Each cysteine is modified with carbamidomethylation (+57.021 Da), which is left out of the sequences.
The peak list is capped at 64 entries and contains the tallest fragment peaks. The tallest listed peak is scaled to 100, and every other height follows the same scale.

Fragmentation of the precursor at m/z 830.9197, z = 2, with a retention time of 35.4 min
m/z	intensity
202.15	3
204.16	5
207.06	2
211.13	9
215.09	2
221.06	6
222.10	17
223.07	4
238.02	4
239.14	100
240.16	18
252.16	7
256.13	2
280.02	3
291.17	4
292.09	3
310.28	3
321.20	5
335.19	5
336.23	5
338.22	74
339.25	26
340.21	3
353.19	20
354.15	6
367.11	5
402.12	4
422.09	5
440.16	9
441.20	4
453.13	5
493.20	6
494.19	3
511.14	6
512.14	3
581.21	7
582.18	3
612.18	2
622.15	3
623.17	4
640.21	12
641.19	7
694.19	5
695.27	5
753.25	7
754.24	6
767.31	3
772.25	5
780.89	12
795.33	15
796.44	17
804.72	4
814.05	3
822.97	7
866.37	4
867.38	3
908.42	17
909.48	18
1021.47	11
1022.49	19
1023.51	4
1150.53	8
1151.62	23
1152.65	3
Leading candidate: THNSAEIITLQDYR
Est. probability: 99%
Formula: C71H113N21O25
Theoretical neutral mass: 1659.8216 Da
Precursor mass error: +1.9 ppm
Matched intensity: 59%
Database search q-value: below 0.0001
Protein match: Alkaline phosphatase D (phoD, P42251)
Taxon: Bacillus subtilis
Peak assignments: {"211.13": "a2", "221.06": "b2-H2O", "239.14": "b2", "321.20": "y2-NH3", "335.19": "b3-H2O", "338.22": "y2", "353.19": "b3", "354.15": "b3 iso1", "422.09": "b4-H2O", "440.16": "b4", "453.13": "y3", "493.20": "b5-H2O", "511.14": "b5", "581.21": "y4", "582.18": "y4 iso1", "612.18": "a6", "622.15": "b6-H2O", "623.17": "b6-NH3", "640.21": "b6", "694.19": "y5", "753.25": "b7", "780.89": "y13++", "795.33": "y6", "866.37": "b8", "908.42": "y7", "1021.47": "y8", "1150.53": "y9"}

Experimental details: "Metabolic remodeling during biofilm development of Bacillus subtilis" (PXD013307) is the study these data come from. Origin (species): Bacillus subtilis subsp. subtilis NCIB 3610 = ATCC 6051 = DSM 10. Experimental condition: strain: NCIB 3610; material: pellicle biofilm cells; time: 32 h. Enzymatic digestion was performed using trypsin. Fragmentation | HCD. The fragment scans are low resolution (about ±0.5 m/z).